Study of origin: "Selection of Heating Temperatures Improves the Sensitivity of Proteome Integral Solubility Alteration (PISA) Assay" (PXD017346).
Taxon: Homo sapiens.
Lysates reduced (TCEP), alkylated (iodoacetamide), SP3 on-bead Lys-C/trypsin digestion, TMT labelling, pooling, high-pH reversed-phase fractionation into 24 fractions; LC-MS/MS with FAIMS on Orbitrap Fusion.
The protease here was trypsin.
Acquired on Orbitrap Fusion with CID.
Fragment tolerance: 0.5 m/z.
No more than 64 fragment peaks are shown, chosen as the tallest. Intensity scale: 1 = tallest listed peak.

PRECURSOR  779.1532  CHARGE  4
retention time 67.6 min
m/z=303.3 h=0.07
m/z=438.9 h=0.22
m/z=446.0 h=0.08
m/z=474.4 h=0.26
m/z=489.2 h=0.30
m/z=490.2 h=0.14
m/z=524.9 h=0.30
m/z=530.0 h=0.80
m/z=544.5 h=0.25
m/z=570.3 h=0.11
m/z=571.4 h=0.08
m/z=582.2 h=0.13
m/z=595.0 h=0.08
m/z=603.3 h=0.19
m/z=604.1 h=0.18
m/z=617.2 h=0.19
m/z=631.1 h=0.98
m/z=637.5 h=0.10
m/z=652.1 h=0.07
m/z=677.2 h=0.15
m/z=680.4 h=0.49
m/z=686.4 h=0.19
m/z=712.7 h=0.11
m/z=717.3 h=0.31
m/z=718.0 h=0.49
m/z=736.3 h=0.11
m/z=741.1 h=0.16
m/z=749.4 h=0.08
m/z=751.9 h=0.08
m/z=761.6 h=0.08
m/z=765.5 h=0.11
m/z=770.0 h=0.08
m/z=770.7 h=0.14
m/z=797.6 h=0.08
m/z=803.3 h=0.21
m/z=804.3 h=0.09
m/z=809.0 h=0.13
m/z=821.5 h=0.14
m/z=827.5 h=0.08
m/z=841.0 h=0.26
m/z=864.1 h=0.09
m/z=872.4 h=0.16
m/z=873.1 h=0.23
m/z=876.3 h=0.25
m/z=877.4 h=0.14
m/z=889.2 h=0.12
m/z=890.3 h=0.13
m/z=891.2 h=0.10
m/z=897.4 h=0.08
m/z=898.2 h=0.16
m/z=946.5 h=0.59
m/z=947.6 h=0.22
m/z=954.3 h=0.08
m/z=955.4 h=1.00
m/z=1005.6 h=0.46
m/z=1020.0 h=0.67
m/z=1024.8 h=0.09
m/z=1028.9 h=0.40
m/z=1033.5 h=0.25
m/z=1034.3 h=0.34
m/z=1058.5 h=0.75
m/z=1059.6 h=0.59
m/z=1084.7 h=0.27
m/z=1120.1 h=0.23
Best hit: [TMT6plex]-SEIAFVATGTNLSLQFFPASWQGEQR (confidence 99%)
Modifications: a TMT 6/10/11-plex tag on the N-terminus | Calculated monoisotopic mass: 3112.5821 Da | Order not fixed by the main ion series: S1-V6, A7-T8, G9-T10, Q15-F16, P18-A19, G23-E24, Q25-R26
Peak labels: 955.4 b16^2; 530.0 y9^2; 1058.5 y9; 1059.6 y9+i; 1028.9 b17^2; 489.2 y4; 841.0 y14^2; 876.3 b6; 1033.5 y18^2; 803.3 y6; 617.2 y5; 603.3 y10^2; 872.4 y7-H2O or b15-H2O^2; 741.1 y12^2; 877.4 b6+i; 890.3 y7; 891.2 y7+i; 804.3 y6+i; 797.6 y13^2; 897.4 y15^2; 751.9 b13-H2O^2; 954.3 y16^2; 749.4 a5; 303.3 y2